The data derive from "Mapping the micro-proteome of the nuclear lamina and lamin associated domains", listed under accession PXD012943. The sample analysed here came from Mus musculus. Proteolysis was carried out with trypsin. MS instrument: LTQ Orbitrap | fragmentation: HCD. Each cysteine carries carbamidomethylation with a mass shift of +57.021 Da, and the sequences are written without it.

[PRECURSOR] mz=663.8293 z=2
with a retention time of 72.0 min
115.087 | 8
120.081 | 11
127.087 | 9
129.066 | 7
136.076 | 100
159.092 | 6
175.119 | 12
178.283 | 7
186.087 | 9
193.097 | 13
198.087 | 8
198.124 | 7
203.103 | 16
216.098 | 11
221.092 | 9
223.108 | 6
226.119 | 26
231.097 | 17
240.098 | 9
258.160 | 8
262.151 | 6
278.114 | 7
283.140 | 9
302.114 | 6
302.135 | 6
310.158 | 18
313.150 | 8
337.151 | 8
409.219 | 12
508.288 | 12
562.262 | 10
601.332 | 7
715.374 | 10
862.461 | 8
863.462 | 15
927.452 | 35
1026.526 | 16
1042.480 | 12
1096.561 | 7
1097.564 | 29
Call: TEAYK[Biotin]VFSR, probability 90%
Formula: C60H91N15O17S
Precursor error: +0.2 ppm
Explained intensity: 38%
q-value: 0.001
Protein's organism: Mus musculus
Measured neutral mass: 1325.644 Da
Residues the ladder does not order: T1-E2
Peak annotations:
115.087 | 8 none
120.081 | 11 Imm-F
127.087 | 9 none
129.066 | 7 none
136.076 | 100 Imm-Y
159.092 | 6 none
175.119 | 12 y1
178.283 | 7 none
186.087 | 9 none
193.097 | 13 none
198.087 | 8 none
198.124 | 7 none
203.103 | 16 a2
216.098 | 11 none
221.092 | 9 none
223.108 | 6 none
226.119 | 26 none
231.097 | 17 b2
240.098 | 9 none
258.160 | 8 none
262.151 | 6 y2
278.114 | 7 none
283.140 | 9 none
302.114 | 6 none
302.135 | 6 b3
310.158 | 18 none
313.150 | 8 none
337.151 | 8 none
409.219 | 12 y3
508.288 | 12 y4
562.262 | 10 none
601.332 | 7 none
715.374 | 10 none
862.461 | 8 y5
863.462 | 15 none
927.452 | 35 none
1026.526 | 16 none
1042.480 | 12 none
1096.561 | 7 y7
1097.564 | 29 none